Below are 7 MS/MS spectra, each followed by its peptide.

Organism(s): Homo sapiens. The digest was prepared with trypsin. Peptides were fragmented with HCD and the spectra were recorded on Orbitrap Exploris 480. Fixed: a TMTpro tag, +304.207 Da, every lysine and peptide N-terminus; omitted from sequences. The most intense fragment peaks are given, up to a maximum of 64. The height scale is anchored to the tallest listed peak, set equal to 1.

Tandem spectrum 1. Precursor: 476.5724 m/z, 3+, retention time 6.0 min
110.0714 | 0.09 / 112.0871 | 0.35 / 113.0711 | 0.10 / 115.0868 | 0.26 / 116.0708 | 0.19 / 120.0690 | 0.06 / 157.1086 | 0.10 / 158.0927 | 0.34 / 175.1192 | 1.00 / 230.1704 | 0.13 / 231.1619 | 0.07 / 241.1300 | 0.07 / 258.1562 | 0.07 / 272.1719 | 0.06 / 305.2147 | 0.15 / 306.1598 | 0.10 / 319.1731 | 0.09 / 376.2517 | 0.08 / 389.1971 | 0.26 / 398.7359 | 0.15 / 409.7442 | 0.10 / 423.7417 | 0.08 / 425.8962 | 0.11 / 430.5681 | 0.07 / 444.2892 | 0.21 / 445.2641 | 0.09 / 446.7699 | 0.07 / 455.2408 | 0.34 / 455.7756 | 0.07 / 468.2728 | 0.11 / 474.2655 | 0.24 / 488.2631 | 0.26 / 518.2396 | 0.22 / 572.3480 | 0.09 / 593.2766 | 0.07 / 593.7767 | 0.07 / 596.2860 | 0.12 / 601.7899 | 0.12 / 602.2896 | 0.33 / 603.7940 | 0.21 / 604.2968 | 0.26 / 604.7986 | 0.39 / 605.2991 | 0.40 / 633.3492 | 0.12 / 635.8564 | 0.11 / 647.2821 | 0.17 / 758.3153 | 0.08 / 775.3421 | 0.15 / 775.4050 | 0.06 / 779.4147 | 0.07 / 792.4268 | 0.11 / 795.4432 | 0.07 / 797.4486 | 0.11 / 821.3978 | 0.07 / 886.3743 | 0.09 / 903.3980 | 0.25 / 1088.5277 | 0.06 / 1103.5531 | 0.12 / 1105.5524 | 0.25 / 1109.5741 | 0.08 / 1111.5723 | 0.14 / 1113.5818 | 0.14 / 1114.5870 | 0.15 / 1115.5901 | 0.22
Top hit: RQQEEM[+15.9949]MR
Chance of being right: 0.90
Alternative assignments: RQQEEMM[+15.9949]R, 0.05
Backbone bonds with an ion: 5 of 7
Organism: Homo sapiens
What each peak is (best match):
110.0714 | 0.09 <none> / 112.0871 | 0.35 <imm R-NH3> / 113.0711 | 0.10 <none> / 115.0868 | 0.26 <none> / 116.0708 | 0.19 <none> / 120.0690 | 0.06 <none> / 157.1086 | 0.10 <y(1)-H2O> / 158.0927 | 0.34 <y(1)-NH3> / 175.1192 | 1.00 <y(1)> / 230.1704 | 0.13 <none> / 231.1619 | 0.07 <b(1) 2+> / 241.1300 | 0.07 <none> / 258.1562 | 0.07 <none> / 272.1719 | 0.06 <none> / 305.2147 | 0.15 <intact tag> / 306.1598 | 0.10 <y(2)> / 319.1731 | 0.09 <none> / 376.2517 | 0.08 <none> / 389.1971 | 0.26 <y(3)-CH4SO> / 398.7359 | 0.15 <none> / 409.7442 | 0.10 <none> / 423.7417 | 0.08 <b(4) 2+> / 425.8962 | 0.11 <none> / 430.5681 | 0.07 <none> / 444.2892 | 0.21 <none> / 445.2641 | 0.09 <none> / 446.7699 | 0.07 <none> / 455.2408 | 0.34 <precursor-CH4SO 3+> / 455.7756 | 0.07 <none> / 468.2728 | 0.11 <none> / 474.2655 | 0.24 <none> / 488.2631 | 0.26 <b(5) 2+> / 518.2396 | 0.22 <y(4)-CH4SO> / 572.3480 | 0.09 <b(2)-NH3> / 593.2766 | 0.07 <none> / 593.7767 | 0.07 <none> / 596.2860 | 0.12 <none> / 601.7899 | 0.12 <none> / 602.2896 | 0.33 <none> / 603.7940 | 0.21 <none> / 604.2968 | 0.26 <none> / 604.7986 | 0.39 <none> / 605.2991 | 0.40 <none> / 633.3492 | 0.12 <none> / 635.8564 | 0.11 <none> / 647.2821 | 0.17 <y(5)-CH4SO> / 758.3153 | 0.08 <none> / 775.3421 | 0.15 <y(6)-CH4SO> / 775.4050 | 0.06 <none> / 779.4147 | 0.07 <none> / 792.4268 | 0.11 <none> / 795.4432 | 0.07 <none> / 797.4486 | 0.11 <none> / 821.3978 | 0.07 <none> / 886.3743 | 0.09 <none> / 903.3980 | 0.25 <y(7)-CH4SO> / 1088.5277 | 0.06 <none> / 1103.5531 | 0.12 <none> / 1105.5524 | 0.25 <none> / 1109.5741 | 0.08 <none> / 1111.5723 | 0.14 <none> / 1113.5818 | 0.14 <none> / 1114.5870 | 0.15 <none> / 1115.5901 | 0.22 <none>

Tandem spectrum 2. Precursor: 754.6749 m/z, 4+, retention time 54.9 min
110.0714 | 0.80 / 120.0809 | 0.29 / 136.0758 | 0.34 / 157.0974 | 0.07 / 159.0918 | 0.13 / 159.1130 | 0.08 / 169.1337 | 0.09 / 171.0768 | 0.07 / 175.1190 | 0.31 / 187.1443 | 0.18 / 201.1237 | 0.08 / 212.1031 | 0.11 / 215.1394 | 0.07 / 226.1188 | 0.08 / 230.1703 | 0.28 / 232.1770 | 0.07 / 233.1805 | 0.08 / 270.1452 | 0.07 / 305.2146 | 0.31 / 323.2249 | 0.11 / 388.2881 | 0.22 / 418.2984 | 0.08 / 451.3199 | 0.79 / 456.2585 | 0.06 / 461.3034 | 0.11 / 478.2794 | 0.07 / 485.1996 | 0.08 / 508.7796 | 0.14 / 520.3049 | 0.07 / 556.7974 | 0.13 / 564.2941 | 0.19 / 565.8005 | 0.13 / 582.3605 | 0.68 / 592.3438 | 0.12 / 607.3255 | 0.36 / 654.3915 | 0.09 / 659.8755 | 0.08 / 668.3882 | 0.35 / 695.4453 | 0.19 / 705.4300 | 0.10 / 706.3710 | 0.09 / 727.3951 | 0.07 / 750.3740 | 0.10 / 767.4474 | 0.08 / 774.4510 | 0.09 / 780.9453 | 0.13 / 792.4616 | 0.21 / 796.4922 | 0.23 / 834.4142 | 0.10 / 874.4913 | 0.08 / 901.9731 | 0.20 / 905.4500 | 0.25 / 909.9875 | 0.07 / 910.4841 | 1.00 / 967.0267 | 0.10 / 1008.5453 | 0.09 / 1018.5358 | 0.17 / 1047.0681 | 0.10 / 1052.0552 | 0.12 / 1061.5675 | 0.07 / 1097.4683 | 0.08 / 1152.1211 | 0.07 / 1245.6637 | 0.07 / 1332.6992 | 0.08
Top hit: RRFELLSEPQSGDLTSVTLMK
Chance of being right: 0.90
Backbone bonds with an ion: 9 of 20
Organism: Homo sapiens
What each peak is:
110.0714 | 0.80 <none> / 120.0809 | 0.29 <imm F> / 136.0758 | 0.34 <none> / 157.0974 | 0.07 <none> / 159.0918 | 0.13 <none> / 159.1130 | 0.08 <none> / 169.1337 | 0.09 <none> / 171.0768 | 0.07 <none> / 175.1190 | 0.31 <none> / 187.1443 | 0.18 <LT-CO internal> / 201.1237 | 0.08 <LS internal> / 212.1031 | 0.11 <none> / 215.1394 | 0.07 <LT internal> / 226.1188 | 0.08 <PQ internal> / 230.1703 | 0.28 <none> / 232.1770 | 0.07 <none> / 233.1805 | 0.08 <none> / 270.1452 | 0.07 <none> / 305.2146 | 0.31 <intact tag> / 323.2249 | 0.11 <none> / 388.2881 | 0.22 <none> / 418.2984 | 0.08 <none> / 451.3199 | 0.79 <y(1)> / 456.2585 | 0.06 <none> / 461.3034 | 0.11 <none> / 478.2794 | 0.07 <b(9) 3+> / 485.1996 | 0.08 <PQSGD internal> / 508.7796 | 0.14 <none> / 520.3049 | 0.07 <none> / 556.7974 | 0.13 <none> / 564.2941 | 0.19 <none> / 565.8005 | 0.13 <none> / 582.3605 | 0.68 <y(2)> / 592.3438 | 0.12 <none> / 607.3255 | 0.36 <b(13) 3+> / 654.3915 | 0.09 <none> / 659.8755 | 0.08 <b(8)-NH3 2+> / 668.3882 | 0.35 <b(8) 2+> / 695.4453 | 0.19 <y(3)> / 705.4300 | 0.10 <none> / 706.3710 | 0.09 <none> / 727.3951 | 0.07 <none> / 750.3740 | 0.10 <none> / 767.4474 | 0.08 <none> / 774.4510 | 0.09 <none> / 780.9453 | 0.13 <b(10) 2+> / 792.4616 | 0.21 <none> / 796.4922 | 0.23 <y(4)> / 834.4142 | 0.10 <none> / 874.4913 | 0.08 <none> / 901.9731 | 0.20 <b(13)-NH3 2+> / 905.4500 | 0.25 <none> / 909.9875 | 0.07 <none> / 910.4841 | 1.00 <b(13) 2+> / 967.0267 | 0.10 <b(14) 2+> / 1008.5453 | 0.09 <b(15)-H2O 2+> / 1018.5358 | 0.17 <none> / 1047.0681 | 0.10 <none> / 1052.0552 | 0.12 <b(16)-H2O 2+> / 1061.5675 | 0.07 <none> / 1097.4683 | 0.08 <none> / 1152.1211 | 0.07 <b(18)-H2O 2+> / 1245.6637 | 0.07 <none> / 1332.6992 | 0.08 <none>

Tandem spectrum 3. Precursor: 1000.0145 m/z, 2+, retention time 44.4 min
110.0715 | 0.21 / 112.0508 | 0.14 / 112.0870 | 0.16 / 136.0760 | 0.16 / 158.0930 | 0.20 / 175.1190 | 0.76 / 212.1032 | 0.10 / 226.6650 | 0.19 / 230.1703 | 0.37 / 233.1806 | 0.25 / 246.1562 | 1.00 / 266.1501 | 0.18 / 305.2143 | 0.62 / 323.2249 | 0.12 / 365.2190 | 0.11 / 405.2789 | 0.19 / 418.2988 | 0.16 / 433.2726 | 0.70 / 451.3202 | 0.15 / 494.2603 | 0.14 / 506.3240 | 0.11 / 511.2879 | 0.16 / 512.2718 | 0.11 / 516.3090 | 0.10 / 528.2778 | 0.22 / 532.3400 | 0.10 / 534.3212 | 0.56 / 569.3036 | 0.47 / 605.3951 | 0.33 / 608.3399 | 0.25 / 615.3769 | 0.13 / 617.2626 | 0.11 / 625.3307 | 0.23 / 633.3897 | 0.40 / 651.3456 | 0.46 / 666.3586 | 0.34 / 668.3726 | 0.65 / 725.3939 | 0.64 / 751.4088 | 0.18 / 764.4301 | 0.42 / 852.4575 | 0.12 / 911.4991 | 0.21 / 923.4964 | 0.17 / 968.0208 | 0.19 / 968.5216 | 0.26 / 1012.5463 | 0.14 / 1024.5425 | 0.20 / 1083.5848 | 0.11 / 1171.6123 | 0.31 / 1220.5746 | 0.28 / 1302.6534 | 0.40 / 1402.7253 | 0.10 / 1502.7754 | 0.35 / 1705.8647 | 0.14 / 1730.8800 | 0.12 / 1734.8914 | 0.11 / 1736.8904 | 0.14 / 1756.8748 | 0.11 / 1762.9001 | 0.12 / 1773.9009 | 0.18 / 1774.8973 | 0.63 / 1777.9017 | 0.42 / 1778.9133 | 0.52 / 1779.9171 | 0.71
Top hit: QTVMFTATM[+15.9949]PPAVER
Chance of being right: 0.99
Backbone bonds with an ion: 9 of 14
Organism: Homo sapiens
What each peak is:
110.0715 | 0.21 <none> / 112.0508 | 0.14 <none> / 112.0870 | 0.16 <imm R-NH3> / 136.0760 | 0.16 <none> / 158.0930 | 0.20 <y(1)-NH3> / 175.1190 | 0.76 <y(1)> / 212.1032 | 0.10 <none> / 226.6650 | 0.19 <none> / 230.1703 | 0.37 <none> / 233.1806 | 0.25 <none> / 246.1562 | 1.00 <none> / 266.1501 | 0.18 <PPA internal> / 305.2143 | 0.62 <intact tag> / 323.2249 | 0.12 <none> / 365.2190 | 0.11 <PPAV internal> / 405.2789 | 0.19 <a(1)> / 418.2988 | 0.16 <none> / 433.2726 | 0.70 <b(1)> / 451.3202 | 0.15 <none> / 494.2603 | 0.14 <PPAVE internal> / 506.3240 | 0.11 <a(2)> / 511.2879 | 0.16 <none> / 512.2718 | 0.11 <none> / 516.3090 | 0.10 <b(2)-H2O> / 528.2778 | 0.22 <none> / 532.3400 | 0.10 <none> / 534.3212 | 0.56 <b(2)> / 569.3036 | 0.47 <none> / 605.3951 | 0.33 <a(3)> / 608.3399 | 0.25 <none> / 615.3769 | 0.13 <b(3)-H2O> / 617.2626 | 0.11 <none> / 625.3307 | 0.23 <none> / 633.3897 | 0.40 <b(3)> / 651.3456 | 0.46 <y(6)-NH3> / 666.3586 | 0.34 <none> / 668.3726 | 0.65 <y(6)> / 725.3939 | 0.64 <none> / 751.4088 | 0.18 <y(7)-CH4SO> / 764.4301 | 0.42 <b(4)> / 852.4575 | 0.12 <y(8)-CH4SO> / 911.4991 | 0.21 <b(5)> / 923.4964 | 0.17 <y(9)-CH4SO> / 968.0208 | 0.19 <precursor-CH4SO 2+> / 968.5216 | 0.26 <precursor-CH4SO 2+ isotope> / 1012.5463 | 0.14 <b(6)> / 1024.5425 | 0.20 <y(10)-CH4SO> / 1083.5848 | 0.11 <b(7)> / 1171.6123 | 0.31 <y(11)-CH4SO> / 1220.5746 | 0.28 <none> / 1302.6534 | 0.40 <y(12)-CH4SO> / 1402.7253 | 0.10 <none> / 1502.7754 | 0.35 <y(14)-CH4SO> / 1705.8647 | 0.14 <none> / 1730.8800 | 0.12 <none> / 1734.8914 | 0.11 <none> / 1736.8904 | 0.14 <none> / 1756.8748 | 0.11 <none> / 1762.9001 | 0.12 <none> / 1773.9009 | 0.18 <none> / 1774.8973 | 0.63 <none> / 1777.9017 | 0.42 <none> / 1778.9133 | 0.52 <none> / 1779.9171 | 0.71 <none>

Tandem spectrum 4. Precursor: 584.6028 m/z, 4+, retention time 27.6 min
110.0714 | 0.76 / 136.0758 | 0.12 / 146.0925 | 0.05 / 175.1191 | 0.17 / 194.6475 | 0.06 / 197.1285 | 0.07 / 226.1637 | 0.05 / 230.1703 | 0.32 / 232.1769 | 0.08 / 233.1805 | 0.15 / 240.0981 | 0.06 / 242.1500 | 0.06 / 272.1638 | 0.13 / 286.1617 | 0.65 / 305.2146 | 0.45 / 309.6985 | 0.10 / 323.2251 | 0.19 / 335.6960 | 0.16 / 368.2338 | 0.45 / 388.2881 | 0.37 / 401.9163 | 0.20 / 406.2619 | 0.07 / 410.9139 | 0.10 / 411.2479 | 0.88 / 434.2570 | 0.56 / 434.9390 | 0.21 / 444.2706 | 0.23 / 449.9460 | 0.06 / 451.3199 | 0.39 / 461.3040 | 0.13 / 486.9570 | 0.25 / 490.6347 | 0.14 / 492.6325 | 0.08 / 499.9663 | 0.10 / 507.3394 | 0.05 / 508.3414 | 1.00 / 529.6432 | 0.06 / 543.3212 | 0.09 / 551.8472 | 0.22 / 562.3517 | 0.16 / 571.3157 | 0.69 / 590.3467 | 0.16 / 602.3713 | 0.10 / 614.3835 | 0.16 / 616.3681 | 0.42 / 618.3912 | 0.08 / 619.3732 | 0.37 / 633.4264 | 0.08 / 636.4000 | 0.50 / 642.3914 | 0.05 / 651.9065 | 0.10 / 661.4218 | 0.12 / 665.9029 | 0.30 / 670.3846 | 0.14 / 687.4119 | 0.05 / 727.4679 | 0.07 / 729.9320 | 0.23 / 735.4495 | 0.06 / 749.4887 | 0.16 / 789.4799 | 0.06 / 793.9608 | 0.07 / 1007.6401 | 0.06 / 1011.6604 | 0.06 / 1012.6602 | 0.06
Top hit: EHVKEVQQLQGK
Chance of being right: 0.99
Backbone bonds with an ion: 11 of 11
Organism: Homo sapiens
What each peak is:
110.0714 | 0.76 <imm H> / 136.0758 | 0.12 <none> / 146.0925 | 0.05 <none> / 175.1191 | 0.17 <none> / 194.6475 | 0.06 <none> / 197.1285 | 0.07 <none> / 226.1637 | 0.05 <y(1) 2+> / 230.1703 | 0.32 <none> / 232.1769 | 0.08 <none> / 233.1805 | 0.15 <none> / 240.0981 | 0.06 <none> / 242.1500 | 0.06 <QL internal> / 272.1638 | 0.13 <none> / 286.1617 | 0.65 <b(2) 2+> / 305.2146 | 0.45 <intact tag> / 309.6985 | 0.10 <none> / 323.2251 | 0.19 <none> / 335.6960 | 0.16 <b(3) 2+> / 368.2338 | 0.45 <b(4) 3+> / 388.2881 | 0.37 <none> / 401.9163 | 0.20 <none> / 406.2619 | 0.07 <a(1)> / 410.9139 | 0.10 <none> / 411.2479 | 0.88 <b(5) 3+> / 434.2570 | 0.56 <b(1)> / 434.9390 | 0.21 <none> / 444.2706 | 0.23 <b(6) 3+> / 449.9460 | 0.06 <none> / 451.3199 | 0.39 <y(1)> / 461.3040 | 0.13 <none> / 486.9570 | 0.25 <b(7) 3+> / 490.6347 | 0.14 <none> / 492.6325 | 0.08 <none> / 499.9663 | 0.10 <none> / 507.3394 | 0.05 <none> / 508.3414 | 1.00 <y(2)> / 529.6432 | 0.06 <b(8) 3+> / 543.3212 | 0.09 <a(2)> / 551.8472 | 0.22 <b(4) 2+> / 562.3517 | 0.16 <KE internal> / 571.3157 | 0.69 <b(2)> / 590.3467 | 0.16 <none> / 602.3713 | 0.10 <none> / 614.3835 | 0.16 <none> / 616.3681 | 0.42 <b(5) 2+> / 618.3912 | 0.08 <y(3)-H2O> / 619.3732 | 0.37 <y(3)-NH3> / 633.4264 | 0.08 <none> / 636.4000 | 0.50 <y(3)> / 642.3914 | 0.05 <a(3)> / 651.9065 | 0.10 <none> / 661.4218 | 0.12 <VKE internal> / 665.9029 | 0.30 <b(6) 2+> / 670.3846 | 0.14 <b(3)> / 687.4119 | 0.05 <none> / 727.4679 | 0.07 <none> / 729.9320 | 0.23 <b(7) 2+> / 735.4495 | 0.06 <none> / 749.4887 | 0.16 <y(4)> / 789.4799 | 0.06 <KEVQ internal> / 793.9608 | 0.07 <b(8) 2+> / 1007.6401 | 0.06 <none> / 1011.6604 | 0.06 <none> / 1012.6602 | 0.06 <none>

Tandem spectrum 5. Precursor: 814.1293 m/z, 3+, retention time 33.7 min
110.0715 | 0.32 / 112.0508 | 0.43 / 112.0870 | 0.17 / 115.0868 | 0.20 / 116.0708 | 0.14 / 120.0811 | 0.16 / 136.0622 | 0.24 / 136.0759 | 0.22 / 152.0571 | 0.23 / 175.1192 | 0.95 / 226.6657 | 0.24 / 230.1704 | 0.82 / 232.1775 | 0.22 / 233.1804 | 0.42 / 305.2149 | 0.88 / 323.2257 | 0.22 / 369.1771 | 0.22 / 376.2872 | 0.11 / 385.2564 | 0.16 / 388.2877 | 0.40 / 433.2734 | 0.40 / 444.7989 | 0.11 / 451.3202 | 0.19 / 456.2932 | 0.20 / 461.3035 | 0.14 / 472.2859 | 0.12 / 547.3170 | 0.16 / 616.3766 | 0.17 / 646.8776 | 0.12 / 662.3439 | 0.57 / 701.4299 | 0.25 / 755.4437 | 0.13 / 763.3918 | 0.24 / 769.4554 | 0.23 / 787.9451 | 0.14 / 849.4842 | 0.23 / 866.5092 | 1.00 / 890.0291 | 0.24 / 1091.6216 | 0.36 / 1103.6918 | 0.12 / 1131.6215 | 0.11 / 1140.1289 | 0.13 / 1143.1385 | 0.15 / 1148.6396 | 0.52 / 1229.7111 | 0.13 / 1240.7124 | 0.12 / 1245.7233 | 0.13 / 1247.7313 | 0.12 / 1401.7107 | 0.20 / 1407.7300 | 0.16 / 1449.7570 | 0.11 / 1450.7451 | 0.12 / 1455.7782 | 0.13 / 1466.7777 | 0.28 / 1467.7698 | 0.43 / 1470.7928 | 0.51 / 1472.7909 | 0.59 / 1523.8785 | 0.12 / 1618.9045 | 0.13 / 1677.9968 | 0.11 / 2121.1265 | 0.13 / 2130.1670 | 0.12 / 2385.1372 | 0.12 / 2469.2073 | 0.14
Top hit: QNDTPKGPQPPTVSPIR
Chance of being right: 0.99
Backbone bonds with an ion: 11 of 16
Organism: Homo sapiens
What each peak is:
110.0715 | 0.32 <none> / 112.0508 | 0.43 <none> / 112.0870 | 0.17 <imm R-NH3> / 115.0868 | 0.20 <none> / 116.0708 | 0.14 <none> / 120.0811 | 0.16 <none> / 136.0622 | 0.24 <none> / 136.0759 | 0.22 <none> / 152.0571 | 0.23 <none> / 175.1192 | 0.95 <y(1)> / 226.6657 | 0.24 <none> / 230.1704 | 0.82 <none> / 232.1775 | 0.22 <none> / 233.1804 | 0.42 <none> / 305.2149 | 0.88 <intact tag> / 323.2257 | 0.22 <none> / 369.1771 | 0.22 <none> / 376.2872 | 0.11 <none> / 385.2564 | 0.16 <y(3)> / 388.2877 | 0.40 <none> / 433.2734 | 0.40 <b(1)> / 444.7989 | 0.11 <none> / 451.3202 | 0.19 <none> / 456.2932 | 0.20 <none> / 461.3035 | 0.14 <none> / 472.2859 | 0.12 <y(4)> / 547.3170 | 0.16 <b(2)> / 616.3766 | 0.17 <none> / 646.8776 | 0.12 <b(6) 2+> / 662.3439 | 0.57 <b(3)> / 701.4299 | 0.25 <none> / 755.4437 | 0.13 <none> / 763.3918 | 0.24 <b(4)> / 769.4554 | 0.23 <y(7)> / 787.9451 | 0.14 <b(9) 2+> / 849.4842 | 0.23 <y(8)-NH3> / 866.5092 | 1.00 <y(8)> / 890.0291 | 0.24 <y(14) 2+> / 1091.6216 | 0.36 <y(10)> / 1103.6918 | 0.12 <none> / 1131.6215 | 0.11 <y(11)-NH3> / 1140.1289 | 0.13 <none> / 1143.1385 | 0.15 <none> / 1148.6396 | 0.52 <y(11)> / 1229.7111 | 0.13 <none> / 1240.7124 | 0.12 <none> / 1245.7233 | 0.13 <none> / 1247.7313 | 0.12 <none> / 1401.7107 | 0.20 <none> / 1407.7300 | 0.16 <none> / 1449.7570 | 0.11 <none> / 1450.7451 | 0.12 <none> / 1455.7782 | 0.13 <none> / 1466.7777 | 0.28 <none> / 1467.7698 | 0.43 <none> / 1470.7928 | 0.51 <none> / 1472.7909 | 0.59 <none> / 1523.8785 | 0.12 <none> / 1618.9045 | 0.13 <none> / 1677.9968 | 0.11 <y(13)> / 2121.1265 | 0.13 <none> / 2130.1670 | 0.12 <none> / 2385.1372 | 0.12 <none> / 2469.2073 | 0.14 <none>

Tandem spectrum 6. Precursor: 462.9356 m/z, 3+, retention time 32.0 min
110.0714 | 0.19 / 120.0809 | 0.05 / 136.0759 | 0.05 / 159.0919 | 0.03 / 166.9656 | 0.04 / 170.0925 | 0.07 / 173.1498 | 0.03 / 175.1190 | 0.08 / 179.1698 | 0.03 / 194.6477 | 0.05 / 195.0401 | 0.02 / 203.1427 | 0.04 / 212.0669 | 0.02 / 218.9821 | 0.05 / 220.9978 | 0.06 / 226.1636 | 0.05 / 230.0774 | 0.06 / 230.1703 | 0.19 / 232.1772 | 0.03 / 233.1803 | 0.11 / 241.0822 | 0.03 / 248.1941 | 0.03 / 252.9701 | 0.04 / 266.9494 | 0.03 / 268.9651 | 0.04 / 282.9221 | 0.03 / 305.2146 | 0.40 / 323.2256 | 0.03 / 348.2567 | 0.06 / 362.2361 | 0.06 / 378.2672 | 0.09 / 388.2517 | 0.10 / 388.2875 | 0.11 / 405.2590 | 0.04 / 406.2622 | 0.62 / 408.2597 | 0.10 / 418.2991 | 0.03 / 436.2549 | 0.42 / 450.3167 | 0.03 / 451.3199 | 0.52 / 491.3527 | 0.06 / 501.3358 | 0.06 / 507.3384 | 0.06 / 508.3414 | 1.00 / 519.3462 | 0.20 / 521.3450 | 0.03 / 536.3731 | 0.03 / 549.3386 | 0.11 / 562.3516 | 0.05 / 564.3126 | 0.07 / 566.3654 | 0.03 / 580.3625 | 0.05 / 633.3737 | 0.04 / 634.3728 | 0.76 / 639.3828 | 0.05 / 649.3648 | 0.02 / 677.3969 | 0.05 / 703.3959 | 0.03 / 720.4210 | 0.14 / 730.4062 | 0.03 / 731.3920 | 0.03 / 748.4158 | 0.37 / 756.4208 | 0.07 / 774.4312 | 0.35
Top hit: TIDNMGK
Chance of being right: 0.98
Backbone bonds with an ion: 6 of 6
Organism: Homo sapiens
What each peak is:
110.0714 | 0.19 <none> / 120.0809 | 0.05 <none> / 136.0759 | 0.05 <none> / 159.0919 | 0.03 <none> / 166.9656 | 0.04 <none> / 170.0925 | 0.07 <none> / 173.1498 | 0.03 <none> / 175.1190 | 0.08 <none> / 179.1698 | 0.03 <none> / 194.6477 | 0.05 <none> / 195.0401 | 0.02 <none> / 203.1427 | 0.04 <none> / 212.0669 | 0.02 <none> / 218.9821 | 0.05 <none> / 220.9978 | 0.06 <none> / 226.1636 | 0.05 <y(1) 2+> / 230.0774 | 0.06 <DN internal> / 230.1703 | 0.19 <none> / 232.1772 | 0.03 <none> / 233.1803 | 0.11 <none> / 241.0822 | 0.03 <none> / 248.1941 | 0.03 <none> / 252.9701 | 0.04 <none> / 266.9494 | 0.03 <none> / 268.9651 | 0.04 <none> / 282.9221 | 0.03 <none> / 305.2146 | 0.40 <intact tag> / 323.2256 | 0.03 <none> / 348.2567 | 0.06 <none> / 362.2361 | 0.06 <none> / 378.2672 | 0.09 <a(1)> / 388.2517 | 0.10 <none> / 388.2875 | 0.11 <none> / 405.2590 | 0.04 <none> / 406.2622 | 0.62 <b(1)> / 408.2597 | 0.10 <none> / 418.2991 | 0.03 <none> / 436.2549 | 0.42 <none> / 450.3167 | 0.03 <none> / 451.3199 | 0.52 <y(1)> / 491.3527 | 0.06 <a(2)> / 501.3358 | 0.06 <b(2)-H2O> / 507.3384 | 0.06 <none> / 508.3414 | 1.00 <y(2)> / 519.3462 | 0.20 <b(2)> / 521.3450 | 0.03 <none> / 536.3731 | 0.03 <none> / 549.3386 | 0.11 <none> / 562.3516 | 0.05 <none> / 564.3126 | 0.07 <none> / 566.3654 | 0.03 <none> / 580.3625 | 0.05 <none> / 633.3737 | 0.04 <none> / 634.3728 | 0.76 <b(3)> / 639.3828 | 0.05 <y(3)> / 649.3648 | 0.02 <none> / 677.3969 | 0.05 <none> / 703.3959 | 0.03 <none> / 720.4210 | 0.14 <a(4)> / 730.4062 | 0.03 <b(4)-H2O> / 731.3920 | 0.03 <b(4)-NH3> / 748.4158 | 0.37 <b(4)> / 756.4208 | 0.07 <none> / 774.4312 | 0.35 <none>

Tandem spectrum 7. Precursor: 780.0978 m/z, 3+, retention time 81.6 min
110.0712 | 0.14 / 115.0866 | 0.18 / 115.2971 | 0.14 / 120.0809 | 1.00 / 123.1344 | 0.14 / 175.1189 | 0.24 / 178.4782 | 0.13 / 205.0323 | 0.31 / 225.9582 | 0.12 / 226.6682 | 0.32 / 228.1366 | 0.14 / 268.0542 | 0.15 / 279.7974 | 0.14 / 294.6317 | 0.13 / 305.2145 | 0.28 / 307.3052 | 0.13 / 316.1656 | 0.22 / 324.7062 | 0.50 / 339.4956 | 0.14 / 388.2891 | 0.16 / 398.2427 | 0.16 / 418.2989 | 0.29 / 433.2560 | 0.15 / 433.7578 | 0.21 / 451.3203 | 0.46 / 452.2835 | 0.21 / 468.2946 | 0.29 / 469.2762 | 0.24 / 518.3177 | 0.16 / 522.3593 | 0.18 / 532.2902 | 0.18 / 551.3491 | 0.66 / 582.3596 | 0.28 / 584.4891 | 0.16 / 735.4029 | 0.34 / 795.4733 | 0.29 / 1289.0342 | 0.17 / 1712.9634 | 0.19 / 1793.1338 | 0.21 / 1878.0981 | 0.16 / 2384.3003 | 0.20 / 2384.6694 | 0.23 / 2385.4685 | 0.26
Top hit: FVPFAAVAAANCINIPLM[+15.9949]R
Chance of being right: 0.90
Backbone bonds with an ion: 5 of 18
What each peak is:
110.0712 | 0.14 <none> / 115.0866 | 0.18 <none> / 115.2971 | 0.14 <none> / 120.0809 | 1.00 <imm F> / 123.1344 | 0.14 <none> / 175.1189 | 0.24 <y(1)> / 178.4782 | 0.13 <none> / 205.0323 | 0.31 <none> / 225.9582 | 0.12 <none> / 226.6682 | 0.32 <none> / 228.1366 | 0.14 <none> / 268.0542 | 0.15 <none> / 279.7974 | 0.14 <none> / 294.6317 | 0.13 <none> / 305.2145 | 0.28 <intact tag> / 307.3052 | 0.13 <none> / 316.1656 | 0.22 <PFA internal> / 324.7062 | 0.50 <none> / 339.4956 | 0.14 <none> / 388.2891 | 0.16 <none> / 398.2427 | 0.16 <none> / 418.2989 | 0.29 <none> / 433.2560 | 0.15 <none> / 433.7578 | 0.21 <none> / 451.3203 | 0.46 <none> / 452.2835 | 0.21 <b(1)> / 468.2946 | 0.29 <y(4)-CH4SO> / 469.2762 | 0.24 <none> / 518.3177 | 0.16 <none> / 522.3593 | 0.18 <none> / 532.2902 | 0.18 <y(4)> / 551.3491 | 0.66 <b(2)> / 582.3596 | 0.28 <none> / 584.4891 | 0.16 <none> / 735.4029 | 0.34 <none> / 795.4733 | 0.29 <b(4)> / 1289.0342 | 0.17 <none> / 1712.9634 | 0.19 <none> / 1793.1338 | 0.21 <none> / 1878.0981 | 0.16 <none> / 2384.3003 | 0.20 <none> / 2384.6694 | 0.23 <none> / 2385.4685 | 0.26 <none>